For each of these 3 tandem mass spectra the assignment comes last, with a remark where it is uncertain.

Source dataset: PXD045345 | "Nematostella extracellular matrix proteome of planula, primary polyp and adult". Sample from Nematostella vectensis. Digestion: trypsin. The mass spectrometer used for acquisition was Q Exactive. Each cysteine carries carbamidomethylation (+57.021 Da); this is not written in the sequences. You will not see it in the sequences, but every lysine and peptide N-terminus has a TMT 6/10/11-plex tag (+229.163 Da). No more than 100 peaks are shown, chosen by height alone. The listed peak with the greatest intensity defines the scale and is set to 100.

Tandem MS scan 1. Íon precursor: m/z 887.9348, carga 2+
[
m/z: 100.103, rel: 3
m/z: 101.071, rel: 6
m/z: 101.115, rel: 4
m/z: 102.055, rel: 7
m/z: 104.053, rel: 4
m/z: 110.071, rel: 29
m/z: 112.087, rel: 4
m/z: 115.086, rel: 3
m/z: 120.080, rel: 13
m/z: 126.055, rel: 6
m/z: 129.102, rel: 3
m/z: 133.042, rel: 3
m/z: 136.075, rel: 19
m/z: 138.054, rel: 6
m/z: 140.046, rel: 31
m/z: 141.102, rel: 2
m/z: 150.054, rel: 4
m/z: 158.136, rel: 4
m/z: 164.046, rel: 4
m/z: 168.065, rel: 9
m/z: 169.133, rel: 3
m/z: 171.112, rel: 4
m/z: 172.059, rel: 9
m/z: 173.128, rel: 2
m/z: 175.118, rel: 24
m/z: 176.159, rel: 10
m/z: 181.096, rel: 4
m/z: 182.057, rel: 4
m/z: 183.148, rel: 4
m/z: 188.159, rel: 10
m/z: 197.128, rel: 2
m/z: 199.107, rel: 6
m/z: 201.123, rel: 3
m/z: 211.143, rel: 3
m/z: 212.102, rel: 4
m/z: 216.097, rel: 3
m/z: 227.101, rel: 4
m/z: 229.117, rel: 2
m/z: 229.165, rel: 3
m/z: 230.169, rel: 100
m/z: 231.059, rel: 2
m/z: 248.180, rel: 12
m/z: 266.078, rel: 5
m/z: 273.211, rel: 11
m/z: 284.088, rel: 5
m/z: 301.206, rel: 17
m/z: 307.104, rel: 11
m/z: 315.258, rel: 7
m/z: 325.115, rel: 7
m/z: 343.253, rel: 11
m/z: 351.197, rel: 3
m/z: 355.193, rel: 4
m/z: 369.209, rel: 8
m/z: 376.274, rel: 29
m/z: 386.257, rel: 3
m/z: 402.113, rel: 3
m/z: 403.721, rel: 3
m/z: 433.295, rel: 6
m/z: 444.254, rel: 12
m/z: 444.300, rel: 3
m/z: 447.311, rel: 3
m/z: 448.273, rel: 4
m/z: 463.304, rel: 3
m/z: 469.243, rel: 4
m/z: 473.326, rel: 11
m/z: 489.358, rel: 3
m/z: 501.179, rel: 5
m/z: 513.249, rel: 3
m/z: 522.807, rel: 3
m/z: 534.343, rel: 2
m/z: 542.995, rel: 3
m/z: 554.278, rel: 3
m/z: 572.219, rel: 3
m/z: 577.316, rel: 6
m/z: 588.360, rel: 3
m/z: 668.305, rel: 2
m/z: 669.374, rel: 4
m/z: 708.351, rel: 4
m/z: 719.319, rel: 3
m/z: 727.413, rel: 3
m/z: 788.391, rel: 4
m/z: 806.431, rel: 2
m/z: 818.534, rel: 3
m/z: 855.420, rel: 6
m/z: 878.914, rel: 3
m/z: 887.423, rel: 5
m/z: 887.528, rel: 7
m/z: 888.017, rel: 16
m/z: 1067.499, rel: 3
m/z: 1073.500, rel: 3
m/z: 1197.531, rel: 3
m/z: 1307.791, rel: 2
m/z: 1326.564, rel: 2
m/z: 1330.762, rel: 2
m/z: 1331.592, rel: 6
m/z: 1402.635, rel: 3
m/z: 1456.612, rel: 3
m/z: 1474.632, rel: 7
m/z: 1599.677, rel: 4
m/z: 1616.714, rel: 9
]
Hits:
- AFEMFMSQEAPTR picked at isotope +1 | 90%
Labelled peaks: 175.118 (y1); 444.254 (y4); 788.391 (y7); 1197.531 (y10); 1326.564 (y11); 301.206 (b1); 448.273 (b2); 577.316 (b3); 708.351 (b4); 855.420 (b5); 1073.500 (b7); 1456.612 (y12-NH3); 273.211 (a1); 878.914 (precursor-NH3 2+); 887.423 (precursor 2+); 101.071 (imm. Q); 102.055 (imm. E); 104.053 (imm. M); 112.087 (imm. R-NH3); 120.080 (imm. F); 230.169 (intact tag)

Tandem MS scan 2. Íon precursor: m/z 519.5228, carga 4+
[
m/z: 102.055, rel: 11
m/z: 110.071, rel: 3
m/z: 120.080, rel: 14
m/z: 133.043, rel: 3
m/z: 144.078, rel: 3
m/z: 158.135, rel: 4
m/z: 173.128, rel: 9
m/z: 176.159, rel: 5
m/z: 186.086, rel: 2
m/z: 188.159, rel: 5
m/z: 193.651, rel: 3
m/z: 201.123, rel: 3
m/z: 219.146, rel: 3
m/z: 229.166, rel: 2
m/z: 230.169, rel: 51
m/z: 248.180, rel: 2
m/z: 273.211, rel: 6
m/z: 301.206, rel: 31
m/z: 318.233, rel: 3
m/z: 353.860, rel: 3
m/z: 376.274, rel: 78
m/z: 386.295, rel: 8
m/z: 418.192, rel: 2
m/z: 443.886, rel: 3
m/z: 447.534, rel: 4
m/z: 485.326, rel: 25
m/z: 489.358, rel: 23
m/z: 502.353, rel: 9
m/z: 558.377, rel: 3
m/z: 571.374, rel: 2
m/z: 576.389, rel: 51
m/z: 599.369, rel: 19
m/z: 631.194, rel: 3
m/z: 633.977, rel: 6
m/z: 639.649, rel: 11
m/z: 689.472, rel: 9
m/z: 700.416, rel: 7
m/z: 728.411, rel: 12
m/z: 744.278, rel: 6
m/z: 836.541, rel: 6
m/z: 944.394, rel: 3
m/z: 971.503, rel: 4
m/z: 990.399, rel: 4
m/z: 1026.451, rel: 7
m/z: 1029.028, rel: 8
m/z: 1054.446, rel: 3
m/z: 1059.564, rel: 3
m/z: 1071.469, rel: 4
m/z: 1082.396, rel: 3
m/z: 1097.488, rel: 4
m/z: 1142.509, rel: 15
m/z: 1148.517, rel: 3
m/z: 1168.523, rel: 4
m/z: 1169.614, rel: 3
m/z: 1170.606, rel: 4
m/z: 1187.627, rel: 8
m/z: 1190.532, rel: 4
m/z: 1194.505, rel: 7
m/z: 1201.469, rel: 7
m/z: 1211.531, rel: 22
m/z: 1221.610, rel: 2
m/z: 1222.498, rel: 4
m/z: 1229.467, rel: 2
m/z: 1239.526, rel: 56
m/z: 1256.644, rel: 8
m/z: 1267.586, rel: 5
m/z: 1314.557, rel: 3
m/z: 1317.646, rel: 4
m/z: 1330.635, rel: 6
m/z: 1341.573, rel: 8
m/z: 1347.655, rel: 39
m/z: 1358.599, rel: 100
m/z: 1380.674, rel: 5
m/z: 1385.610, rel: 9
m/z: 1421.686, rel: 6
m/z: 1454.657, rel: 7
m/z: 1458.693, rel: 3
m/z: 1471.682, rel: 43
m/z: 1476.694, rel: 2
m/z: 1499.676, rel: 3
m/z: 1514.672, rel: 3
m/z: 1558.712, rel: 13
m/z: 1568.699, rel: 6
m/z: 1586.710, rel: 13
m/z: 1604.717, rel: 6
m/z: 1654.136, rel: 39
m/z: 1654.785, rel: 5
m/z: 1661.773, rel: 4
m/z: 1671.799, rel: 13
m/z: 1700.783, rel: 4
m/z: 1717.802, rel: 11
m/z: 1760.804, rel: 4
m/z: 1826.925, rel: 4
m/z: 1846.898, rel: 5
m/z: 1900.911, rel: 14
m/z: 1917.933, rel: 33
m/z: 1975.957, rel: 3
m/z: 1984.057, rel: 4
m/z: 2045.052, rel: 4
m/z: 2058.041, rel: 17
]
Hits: unassigned

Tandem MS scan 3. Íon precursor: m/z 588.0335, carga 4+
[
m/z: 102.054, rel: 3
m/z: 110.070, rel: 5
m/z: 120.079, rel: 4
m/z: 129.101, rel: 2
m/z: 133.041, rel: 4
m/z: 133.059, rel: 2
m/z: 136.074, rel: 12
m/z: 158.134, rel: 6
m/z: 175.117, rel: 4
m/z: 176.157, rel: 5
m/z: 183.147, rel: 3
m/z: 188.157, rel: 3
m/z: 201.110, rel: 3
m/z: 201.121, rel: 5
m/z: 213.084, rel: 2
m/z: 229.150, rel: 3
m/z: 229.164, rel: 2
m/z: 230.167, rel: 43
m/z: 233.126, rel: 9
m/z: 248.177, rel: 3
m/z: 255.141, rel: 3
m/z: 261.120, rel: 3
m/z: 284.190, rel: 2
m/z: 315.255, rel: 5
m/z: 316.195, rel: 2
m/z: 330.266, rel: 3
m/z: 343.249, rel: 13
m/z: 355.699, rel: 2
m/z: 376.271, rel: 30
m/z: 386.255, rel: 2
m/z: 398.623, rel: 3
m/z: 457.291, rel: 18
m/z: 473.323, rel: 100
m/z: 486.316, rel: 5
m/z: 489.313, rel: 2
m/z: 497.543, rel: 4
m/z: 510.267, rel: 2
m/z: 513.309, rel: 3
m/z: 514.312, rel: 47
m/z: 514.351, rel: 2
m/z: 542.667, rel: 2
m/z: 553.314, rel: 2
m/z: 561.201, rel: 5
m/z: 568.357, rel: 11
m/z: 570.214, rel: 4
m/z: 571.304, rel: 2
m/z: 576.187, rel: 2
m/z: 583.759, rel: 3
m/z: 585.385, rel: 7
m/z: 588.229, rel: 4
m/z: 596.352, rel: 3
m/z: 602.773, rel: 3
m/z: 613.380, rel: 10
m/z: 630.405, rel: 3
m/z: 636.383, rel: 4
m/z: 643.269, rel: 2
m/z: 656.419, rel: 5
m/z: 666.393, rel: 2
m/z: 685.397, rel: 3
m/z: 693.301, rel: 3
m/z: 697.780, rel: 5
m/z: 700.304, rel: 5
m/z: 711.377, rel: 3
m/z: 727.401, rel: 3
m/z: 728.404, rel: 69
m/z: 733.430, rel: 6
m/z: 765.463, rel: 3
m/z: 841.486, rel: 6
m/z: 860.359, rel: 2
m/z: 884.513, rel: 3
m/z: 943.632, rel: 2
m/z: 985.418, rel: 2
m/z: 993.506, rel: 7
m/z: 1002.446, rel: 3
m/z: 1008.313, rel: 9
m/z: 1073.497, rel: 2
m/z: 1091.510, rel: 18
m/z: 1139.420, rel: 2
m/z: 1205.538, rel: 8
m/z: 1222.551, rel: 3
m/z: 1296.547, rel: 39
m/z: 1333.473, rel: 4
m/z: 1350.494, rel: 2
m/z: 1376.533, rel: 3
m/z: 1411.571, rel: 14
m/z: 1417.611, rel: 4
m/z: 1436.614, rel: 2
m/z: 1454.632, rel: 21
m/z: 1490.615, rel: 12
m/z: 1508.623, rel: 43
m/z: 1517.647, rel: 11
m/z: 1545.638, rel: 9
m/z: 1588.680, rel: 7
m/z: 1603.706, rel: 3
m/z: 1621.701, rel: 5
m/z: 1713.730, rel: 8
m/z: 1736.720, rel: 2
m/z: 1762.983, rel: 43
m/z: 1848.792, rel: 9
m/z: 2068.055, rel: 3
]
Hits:
- LNGVDLPDMYCAPYPK and a calcium ion in place of two protons (+37.947 Da), position not fixed by the fragments | 90%
Labelled peaks: 376.271 (y1); 473.323 (y2); 636.383 (y3); 733.430 (y4); 1411.571 (y9); 1508.623 (y10); 1621.701 (y11); 1736.720 (y12); 343.249 (b1); 457.291 (b2); 514.312 (b3); 613.380 (b4); 728.404 (b5); 841.486 (b6); 1091.510 (b8); 1222.551 (b9); 1545.638 (b11); 1713.730 (b13); 697.780 (y9-NH3 2+); 1490.615 (y10-H2O); 1603.706 (y11-H2O); 860.359 (y12-NH3 2+); 596.352 (b4-NH3); 711.377 (b5-NH3); 1073.497 (b8-H2O); 315.255 (a1); 486.316 (a3); 585.385 (a4); 1517.647 (a11); 233.126 (internal-PY-CO); 261.120 (internal-PY); 133.041 (imm. C(cam)); 136.074 (imm. Y); 230.167 (intact tag)